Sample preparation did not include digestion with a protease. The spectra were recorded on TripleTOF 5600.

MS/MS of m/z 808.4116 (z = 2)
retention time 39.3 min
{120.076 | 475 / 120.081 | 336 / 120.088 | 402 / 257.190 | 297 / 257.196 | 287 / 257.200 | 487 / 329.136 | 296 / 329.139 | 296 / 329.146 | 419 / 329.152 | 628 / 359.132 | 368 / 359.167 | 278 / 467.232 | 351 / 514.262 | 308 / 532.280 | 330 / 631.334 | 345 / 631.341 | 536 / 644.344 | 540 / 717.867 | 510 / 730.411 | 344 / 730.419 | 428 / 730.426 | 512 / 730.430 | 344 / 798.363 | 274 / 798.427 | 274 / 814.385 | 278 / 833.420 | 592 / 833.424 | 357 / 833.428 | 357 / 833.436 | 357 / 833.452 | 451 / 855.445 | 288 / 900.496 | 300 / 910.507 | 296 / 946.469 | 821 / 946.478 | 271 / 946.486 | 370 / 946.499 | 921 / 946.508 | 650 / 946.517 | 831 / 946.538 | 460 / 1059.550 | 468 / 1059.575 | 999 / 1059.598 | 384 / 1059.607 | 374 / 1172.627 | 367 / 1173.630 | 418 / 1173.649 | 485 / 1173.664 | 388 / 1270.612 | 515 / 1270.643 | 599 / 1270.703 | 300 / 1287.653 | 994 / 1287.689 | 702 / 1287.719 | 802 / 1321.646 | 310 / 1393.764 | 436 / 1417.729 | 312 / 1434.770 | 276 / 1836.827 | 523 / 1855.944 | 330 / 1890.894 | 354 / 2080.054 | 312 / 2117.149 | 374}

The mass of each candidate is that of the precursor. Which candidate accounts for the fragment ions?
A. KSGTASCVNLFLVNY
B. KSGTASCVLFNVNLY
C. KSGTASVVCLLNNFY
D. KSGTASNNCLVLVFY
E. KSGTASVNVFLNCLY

C, sequence KSGTASVVCLLNNFY.

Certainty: secure
Peak annotations: 120.081 is Imm-F, 329.152 is y2, 514.262 is b6-H2O, 532.280 is b6, 631.341 is b7, 644.344 is b13^2, 717.867 is b14^2, 730.411 is b8, 833.420 is b9, 946.499 is b10, 1059.598 is b11, 1173.630 is b12, 1270.643 is b13-NH3, 1287.689 is b13, 1417.729 is b14-NH3, 1434.770 is b14